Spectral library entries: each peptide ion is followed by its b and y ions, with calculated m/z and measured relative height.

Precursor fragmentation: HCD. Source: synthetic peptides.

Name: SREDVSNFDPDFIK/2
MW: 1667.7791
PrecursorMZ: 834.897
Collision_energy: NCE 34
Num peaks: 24
147.113 18 y1
244.140 1 b2
260.197 9 y2
407.265 10 y3
468.215 2 b8(2+)
488.210 10 b4
522.292 2 y4
525.728 1 b9(2+)
587.278 6 b5
619.345 32 y5
631.768 1 b11(2+)
674.310 2 b6
705.302 1 b12(2+)
734.372 1 y6
788.353 7 b7
881.440 2 y7
935.422 5 b8
995.483 2 y8
1050.449 100 b9
1082.515 1 y9
1181.584 2 y10
1262.528 34 b11
1409.597 13 b12
1522.681 3 b13

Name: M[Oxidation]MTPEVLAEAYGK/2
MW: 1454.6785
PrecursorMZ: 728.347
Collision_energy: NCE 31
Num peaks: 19
147.113 32 y1
204.134 15 y2
279.083 100 b2
367.198 15 y3
376.203 2 y7(2+)
380.131 32 b3
438.235 15 y4
538.785 8 y10(2+)
567.277 12 y5
589.309 7 y11(2+)
638.314 22 y6
751.398 18 y7
818.379 1 b7
850.467 7 y8
979.509 13 y9
1018.458 1 b9
1076.562 71 y10
1177.610 26 y11
1308.650 1 y12

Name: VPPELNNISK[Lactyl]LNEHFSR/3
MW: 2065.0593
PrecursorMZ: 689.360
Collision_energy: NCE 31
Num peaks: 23
175.119 71 y1
197.128 39 b2
262.151 31 y2
294.181 2 b3
409.219 28 y3
451.728 6 y7(2+)
546.278 26 y4
650.351 5 b6
675.321 29 y5
696.380 3 b12(2+)
764.394 9 b7
765.887 12 y12(2+)
789.364 32 y6
822.429 31 y13(2+)
829.431 20 b14(2+)
886.950 28 y14(2+)
902.448 14 y7
935.476 100 y15(2+)
984.003 6 y16(2+)
1102.564 7 y8
1164.626 2 b10
1189.596 54 y9
1302.680 7 y10

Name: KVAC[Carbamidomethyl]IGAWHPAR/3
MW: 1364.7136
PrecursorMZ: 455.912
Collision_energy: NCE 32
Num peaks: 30
172.108 2 y3(2+)
175.119 100 y1
228.171 4 b2
240.638 8 y4(2+)
246.156 5 y2
286.665 1 b5(2+)
299.208 2 b3
333.677 4 y5(2+)
343.209 60 y3
350.694 1 b7(2+)
369.196 6 y6(2+)
397.706 4 y7(2+)
454.248 7 y8(2+)
459.238 1 b4
480.268 18 y4
512.263 2 b9(2+)
534.264 7 y9(2+)
560.790 2 b10(2+)
569.782 15 y10(2+)
572.323 1 b5
619.317 7 y11(2+)
629.344 2 b6
666.347 13 y5
700.381 6 b7
737.384 4 y6
794.406 27 y7
886.460 7 b8
907.490 9 y8
1067.520 1 y9
1138.557 1 y10

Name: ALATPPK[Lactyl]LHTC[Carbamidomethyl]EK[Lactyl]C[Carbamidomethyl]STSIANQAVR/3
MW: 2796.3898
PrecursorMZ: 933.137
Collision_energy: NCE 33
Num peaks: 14
175.119 28 y1
185.128 100 b2
256.166 58 b3
274.187 5 y2
345.224 12 y3
357.213 27 b4
473.283 8 y4
587.326 23 y5
658.363 59 y6
771.447 32 y7
858.479 52 y8
959.527 33 y9
1046.559 52 y10
1221.099 14 y20(2+)

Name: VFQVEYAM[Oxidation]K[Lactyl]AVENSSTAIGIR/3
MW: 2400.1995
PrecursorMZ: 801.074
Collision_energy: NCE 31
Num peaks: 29
175.119 100 y1
265.176 2 y5(2+)
288.203 5 y2
345.224 17 y3
375.203 23 b3
458.309 6 y4
474.271 9 b4
529.346 1 y5
592.786 12 b9(2+)
603.314 4 b5
609.328 8 y12(2+)
628.305 4 b10(2+)
630.393 11 y6
717.425 15 y7
742.361 3 b12(2+)
804.457 40 y8
818.422 6 y15(2+)
837.414 16 b7
842.898 5 b14(2+)
918.500 23 y9
984.450 10 b8
1047.543 40 y10
1057.509 3 b19(2+)
1146.611 14 y11
1151.573 1 y20(2+)
1184.566 5 b9
1217.648 4 y12
1255.603 2 b10
1417.765 2 y13

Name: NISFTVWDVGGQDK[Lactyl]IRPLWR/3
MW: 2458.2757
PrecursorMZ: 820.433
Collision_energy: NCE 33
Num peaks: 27
175.119 17 y1
228.134 34 b2
315.166 12 b3
361.198 3 y2
364.222 1 y5(2+)
462.235 1 b4
520.822 22 y7(2+)
563.282 2 b5
571.335 17 y4
578.335 2 y8(2+)
662.351 1 b6
670.875 6 y10(2+)
699.386 24 y11(2+)
727.436 1 y5
748.920 83 y12(2+)
806.434 33 y13(2+)
840.520 1 y6
899.473 88 y14(2+)
949.008 32 y15(2+)
999.531 41 y16(2+)
1040.636 9 y7
1073.066 28 y17(2+)
1116.582 100 y18(2+)
1155.663 1 y8
1340.743 1 y10
1397.765 1 y11
1797.939 1 y14

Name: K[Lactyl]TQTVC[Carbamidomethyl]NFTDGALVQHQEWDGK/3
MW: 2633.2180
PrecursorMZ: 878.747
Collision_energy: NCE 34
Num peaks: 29
147.113 21 y1
204.134 100 y2
302.171 92 b2
319.161 52 y3
430.230 52 b3
450.204 8 y7(2+)
505.241 42 y4
531.277 37 b4
563.767 13 y9(2+)
620.309 10 y10(2+)
630.346 11 b5
634.283 40 y5
662.796 40 b11(2+)
684.339 12 y12(2+)
741.852 9 y13(2+)
762.342 49 y6
792.376 15 y14(2+)
865.910 14 y15(2+)
899.401 90 y7
922.932 10 y16(2+)
1027.459 55 y8
1126.528 68 y9
1239.612 39 y10
1310.649 16 y11
1367.670 59 y12
1482.697 42 y13
1583.745 41 y14
1730.813 12 y15
1844.856 9 y16

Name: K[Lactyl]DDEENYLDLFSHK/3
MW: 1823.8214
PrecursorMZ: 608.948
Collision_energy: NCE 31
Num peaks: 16
147.113 68 y1
259.640 2 y4(2+)
284.172 32 y2
371.204 58 y3
402.156 10 b6(2+)
430.237 28 y7(2+)
483.688 6 b7(2+)
518.272 57 y4
631.356 41 y5
689.262 8 b5
746.383 100 y6
803.305 41 b6
859.467 46 y7
966.369 39 b7
1022.531 2 y8
1194.480 6 b9